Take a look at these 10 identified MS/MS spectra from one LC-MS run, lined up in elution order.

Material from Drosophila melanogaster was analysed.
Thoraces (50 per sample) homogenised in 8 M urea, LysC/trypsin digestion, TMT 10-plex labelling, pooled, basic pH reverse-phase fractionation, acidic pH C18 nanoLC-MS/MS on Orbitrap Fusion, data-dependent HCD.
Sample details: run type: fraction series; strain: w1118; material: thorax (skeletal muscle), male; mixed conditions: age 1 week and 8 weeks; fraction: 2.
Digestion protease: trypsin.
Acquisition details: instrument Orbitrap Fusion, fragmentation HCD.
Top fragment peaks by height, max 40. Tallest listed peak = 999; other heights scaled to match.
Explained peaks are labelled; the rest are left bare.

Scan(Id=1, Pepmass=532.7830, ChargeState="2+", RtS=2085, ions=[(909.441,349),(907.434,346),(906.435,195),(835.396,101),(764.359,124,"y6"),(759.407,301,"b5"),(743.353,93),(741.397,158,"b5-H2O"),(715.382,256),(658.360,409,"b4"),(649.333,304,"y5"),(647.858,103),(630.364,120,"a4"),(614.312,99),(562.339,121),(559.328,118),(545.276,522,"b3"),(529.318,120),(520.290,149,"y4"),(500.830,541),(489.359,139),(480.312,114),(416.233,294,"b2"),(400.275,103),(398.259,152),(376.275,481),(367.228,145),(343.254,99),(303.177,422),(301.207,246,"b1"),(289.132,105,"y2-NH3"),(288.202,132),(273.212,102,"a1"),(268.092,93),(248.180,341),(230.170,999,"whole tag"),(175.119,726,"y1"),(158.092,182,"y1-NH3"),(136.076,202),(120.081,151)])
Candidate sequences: {"(+229.16)-ADEITMR": "99%"}
Calculated monoisotopic mass: 1063.5535 Da
Backbone bonds with an ion: 6 of 6
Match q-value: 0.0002
Measured neutral mass: 1063.551 Da

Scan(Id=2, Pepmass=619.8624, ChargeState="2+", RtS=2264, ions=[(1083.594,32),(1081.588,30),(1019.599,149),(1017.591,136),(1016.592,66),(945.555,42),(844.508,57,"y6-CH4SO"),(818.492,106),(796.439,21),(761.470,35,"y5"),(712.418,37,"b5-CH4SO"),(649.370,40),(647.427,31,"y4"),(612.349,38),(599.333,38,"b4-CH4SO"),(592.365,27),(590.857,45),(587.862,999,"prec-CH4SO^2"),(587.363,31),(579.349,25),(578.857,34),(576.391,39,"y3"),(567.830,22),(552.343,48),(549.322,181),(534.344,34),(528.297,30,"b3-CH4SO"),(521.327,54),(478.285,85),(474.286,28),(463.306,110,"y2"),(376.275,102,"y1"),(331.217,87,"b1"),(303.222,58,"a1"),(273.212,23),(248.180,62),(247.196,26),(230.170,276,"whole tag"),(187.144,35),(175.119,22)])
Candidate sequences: {"(+229.16)-TM(+15.99)NALSK(+229.16)": "90%"}
Calculated monoisotopic mass: 1237.7106 Da
Backbone bonds with an ion: 6 of 6
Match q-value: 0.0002
Measured neutral mass: 1237.710 Da

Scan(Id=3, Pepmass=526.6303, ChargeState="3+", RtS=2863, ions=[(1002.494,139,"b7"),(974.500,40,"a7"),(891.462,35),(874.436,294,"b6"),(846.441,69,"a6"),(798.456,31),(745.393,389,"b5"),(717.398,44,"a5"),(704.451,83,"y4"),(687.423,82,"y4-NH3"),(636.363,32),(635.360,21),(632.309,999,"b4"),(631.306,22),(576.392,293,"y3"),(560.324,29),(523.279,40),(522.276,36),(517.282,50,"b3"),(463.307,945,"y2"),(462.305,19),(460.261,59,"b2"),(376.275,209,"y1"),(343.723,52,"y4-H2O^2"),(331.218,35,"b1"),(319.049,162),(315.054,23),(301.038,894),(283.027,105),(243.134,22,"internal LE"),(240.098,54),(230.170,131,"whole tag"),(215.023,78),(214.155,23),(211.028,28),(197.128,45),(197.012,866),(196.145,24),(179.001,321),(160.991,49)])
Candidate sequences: {"(+229.16)-TEGDLEQISK(+229.16)": "99%"}
Calculated monoisotopic mass: 1576.8714 Da
Backbone bonds with an ion: 9 of 9
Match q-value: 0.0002
Source protein: Protein krasavietz (kra, Q9VNE2)
Measured neutral mass: 1576.869 Da

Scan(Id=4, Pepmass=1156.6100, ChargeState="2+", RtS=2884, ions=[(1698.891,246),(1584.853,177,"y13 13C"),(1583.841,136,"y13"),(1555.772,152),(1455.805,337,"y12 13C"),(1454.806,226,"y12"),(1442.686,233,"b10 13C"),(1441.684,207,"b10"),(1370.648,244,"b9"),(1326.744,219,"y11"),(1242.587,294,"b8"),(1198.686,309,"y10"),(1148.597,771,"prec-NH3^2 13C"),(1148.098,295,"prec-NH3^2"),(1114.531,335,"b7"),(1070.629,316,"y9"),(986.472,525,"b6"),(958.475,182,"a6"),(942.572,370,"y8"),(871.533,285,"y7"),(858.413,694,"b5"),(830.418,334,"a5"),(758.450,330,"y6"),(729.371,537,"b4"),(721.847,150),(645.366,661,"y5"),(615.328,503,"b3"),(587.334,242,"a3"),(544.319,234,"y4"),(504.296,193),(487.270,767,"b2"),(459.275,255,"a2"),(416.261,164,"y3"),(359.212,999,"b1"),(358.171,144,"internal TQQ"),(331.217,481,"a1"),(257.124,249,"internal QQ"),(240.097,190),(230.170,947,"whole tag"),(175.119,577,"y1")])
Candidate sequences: {"(+229.16)-EQQNEQQQQALITQQLR": "99%"}
Calculated monoisotopic mass: 2311.2083 Da
Backbone bonds with an ion: 15 of 16
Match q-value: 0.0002
Source protein: Cuticular protein 47Ee (Cpr47Ee, A1Z8H6)
Measured neutral mass: 2311.205 Da

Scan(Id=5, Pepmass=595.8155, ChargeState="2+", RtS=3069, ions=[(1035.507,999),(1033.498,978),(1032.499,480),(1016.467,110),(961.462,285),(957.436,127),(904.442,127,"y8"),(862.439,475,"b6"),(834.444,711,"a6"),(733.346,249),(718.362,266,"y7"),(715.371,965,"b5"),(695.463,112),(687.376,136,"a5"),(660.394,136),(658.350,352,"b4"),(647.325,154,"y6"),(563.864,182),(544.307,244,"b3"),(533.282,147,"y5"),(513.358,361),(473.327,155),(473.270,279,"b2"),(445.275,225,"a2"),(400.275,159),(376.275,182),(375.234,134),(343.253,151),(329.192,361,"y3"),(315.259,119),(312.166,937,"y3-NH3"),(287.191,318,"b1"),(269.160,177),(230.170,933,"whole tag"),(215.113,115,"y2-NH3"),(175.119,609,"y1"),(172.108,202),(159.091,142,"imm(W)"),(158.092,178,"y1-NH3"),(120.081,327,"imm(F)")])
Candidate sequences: {"(+229.16)-GWANGFPGR": "99%"}
Calculated monoisotopic mass: 1189.6195 Da
Backbone bonds with an ion: 7 of 8
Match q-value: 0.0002
Source protein: Protein mesh (mesh, Q0KHY3)
Measured neutral mass: 1189.616 Da
Further peaks fit a co-eluting peptide: (+229.16)-IGIM(+15.99)VASHNEDTVR (3+, m/z 596.31): y3 375.234, b2 400.275, b3 513.358, b4 660.394, y6 733.346, y8 957.436

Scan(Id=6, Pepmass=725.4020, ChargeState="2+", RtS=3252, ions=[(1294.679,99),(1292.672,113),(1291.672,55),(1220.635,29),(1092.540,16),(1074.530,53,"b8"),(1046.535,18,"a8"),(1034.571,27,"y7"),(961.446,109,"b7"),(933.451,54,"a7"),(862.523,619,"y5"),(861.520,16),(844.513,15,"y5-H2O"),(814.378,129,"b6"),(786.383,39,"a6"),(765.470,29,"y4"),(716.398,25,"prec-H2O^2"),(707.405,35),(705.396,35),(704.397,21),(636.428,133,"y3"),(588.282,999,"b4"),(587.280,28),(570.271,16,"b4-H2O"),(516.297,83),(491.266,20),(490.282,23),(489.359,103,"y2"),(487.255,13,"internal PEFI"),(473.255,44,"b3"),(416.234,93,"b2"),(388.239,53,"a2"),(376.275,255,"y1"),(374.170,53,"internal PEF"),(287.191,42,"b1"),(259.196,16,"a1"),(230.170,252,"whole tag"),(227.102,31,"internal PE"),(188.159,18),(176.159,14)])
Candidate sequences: {"(+229.16)-GEGDPEFIK(+229.16)": "99%"}
Calculated monoisotopic mass: 1448.7917 Da
Backbone bonds with an ion: 8 of 8
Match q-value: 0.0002
Measured neutral mass: 1448.789 Da

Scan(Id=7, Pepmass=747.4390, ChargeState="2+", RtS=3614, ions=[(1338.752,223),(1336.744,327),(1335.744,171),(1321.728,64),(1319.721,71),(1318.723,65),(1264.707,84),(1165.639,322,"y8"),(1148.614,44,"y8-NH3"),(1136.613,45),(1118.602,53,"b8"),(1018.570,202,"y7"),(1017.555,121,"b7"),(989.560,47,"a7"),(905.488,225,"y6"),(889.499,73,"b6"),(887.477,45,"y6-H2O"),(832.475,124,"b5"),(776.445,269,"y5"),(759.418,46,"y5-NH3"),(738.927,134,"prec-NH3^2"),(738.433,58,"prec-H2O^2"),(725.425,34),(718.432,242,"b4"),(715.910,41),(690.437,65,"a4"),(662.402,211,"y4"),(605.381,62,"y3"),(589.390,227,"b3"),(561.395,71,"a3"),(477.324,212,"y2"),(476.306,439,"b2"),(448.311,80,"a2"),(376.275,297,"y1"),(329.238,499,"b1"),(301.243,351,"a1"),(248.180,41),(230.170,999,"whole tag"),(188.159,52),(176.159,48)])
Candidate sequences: {"(+229.16)-VFLENGQTK(+229.16)": "99%"}
Calculated monoisotopic mass: 1492.8655 Da
Backbone bonds with an ion: 8 of 8
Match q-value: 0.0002
Measured neutral mass: 1492.863 Da

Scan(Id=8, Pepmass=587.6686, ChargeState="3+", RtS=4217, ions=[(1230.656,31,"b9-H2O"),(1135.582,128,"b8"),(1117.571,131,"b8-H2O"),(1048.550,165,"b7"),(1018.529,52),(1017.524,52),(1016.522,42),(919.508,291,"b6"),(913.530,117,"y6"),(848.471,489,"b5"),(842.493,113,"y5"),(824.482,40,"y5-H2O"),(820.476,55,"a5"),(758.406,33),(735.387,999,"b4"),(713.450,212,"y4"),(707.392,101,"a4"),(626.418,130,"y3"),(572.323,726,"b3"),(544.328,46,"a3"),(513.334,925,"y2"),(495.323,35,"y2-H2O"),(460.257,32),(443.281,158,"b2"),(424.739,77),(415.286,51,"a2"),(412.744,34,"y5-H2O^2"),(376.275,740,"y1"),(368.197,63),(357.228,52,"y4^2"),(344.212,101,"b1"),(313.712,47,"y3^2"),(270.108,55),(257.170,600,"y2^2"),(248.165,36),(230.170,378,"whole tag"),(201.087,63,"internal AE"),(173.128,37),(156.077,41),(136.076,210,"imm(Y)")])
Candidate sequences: {"(+229.16)-NVEYLAESIHK(+229.16)": "99%"}
Calculated monoisotopic mass: 1759.9874 Da
Backbone bonds with an ion: 10 of 10
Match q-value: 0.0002
Measured neutral mass: 1759.984 Da

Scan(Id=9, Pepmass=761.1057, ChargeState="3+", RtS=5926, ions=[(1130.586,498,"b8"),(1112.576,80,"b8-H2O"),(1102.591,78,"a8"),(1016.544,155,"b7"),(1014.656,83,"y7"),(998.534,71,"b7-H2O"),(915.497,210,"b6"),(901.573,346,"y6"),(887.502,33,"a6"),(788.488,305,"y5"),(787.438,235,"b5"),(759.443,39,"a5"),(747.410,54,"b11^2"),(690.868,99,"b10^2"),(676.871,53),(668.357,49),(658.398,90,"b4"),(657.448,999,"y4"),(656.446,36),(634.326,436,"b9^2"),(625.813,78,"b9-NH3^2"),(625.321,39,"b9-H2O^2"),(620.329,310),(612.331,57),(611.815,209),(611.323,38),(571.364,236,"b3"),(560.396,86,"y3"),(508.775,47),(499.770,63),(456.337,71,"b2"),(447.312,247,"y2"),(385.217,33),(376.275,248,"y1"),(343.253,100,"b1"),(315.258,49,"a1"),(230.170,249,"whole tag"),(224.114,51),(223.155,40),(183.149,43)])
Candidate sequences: {"(+229.16)-IIDSEQTNHILMPLAK(+229.16)": "99%"}
Calculated monoisotopic mass: 2280.2917 Da
Backbone bonds with an ion: 15 of 15
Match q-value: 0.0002
Source protein: Short stop, isoform H (shot, A1Z9J3)
Measured neutral mass: 2280.295 Da

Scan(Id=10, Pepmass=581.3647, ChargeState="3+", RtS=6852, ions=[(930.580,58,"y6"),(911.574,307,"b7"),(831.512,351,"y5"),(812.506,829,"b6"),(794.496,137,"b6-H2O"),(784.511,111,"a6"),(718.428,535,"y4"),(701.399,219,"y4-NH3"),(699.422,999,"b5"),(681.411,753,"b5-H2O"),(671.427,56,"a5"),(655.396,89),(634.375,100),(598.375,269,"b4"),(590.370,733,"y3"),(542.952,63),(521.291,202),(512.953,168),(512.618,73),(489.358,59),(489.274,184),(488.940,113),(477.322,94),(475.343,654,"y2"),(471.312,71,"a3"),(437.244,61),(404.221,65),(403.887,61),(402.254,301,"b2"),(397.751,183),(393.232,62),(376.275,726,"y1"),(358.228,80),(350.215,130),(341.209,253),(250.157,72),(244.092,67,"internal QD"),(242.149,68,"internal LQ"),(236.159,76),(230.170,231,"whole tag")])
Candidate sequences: {"(+229.16)-ATPVTLVLQDVK(+229.16)": "99%"}
Calculated monoisotopic mass: 1741.0755 Da
Backbone bonds with an ion: 9 of 11
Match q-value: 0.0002
Measured neutral mass: 1741.072 Da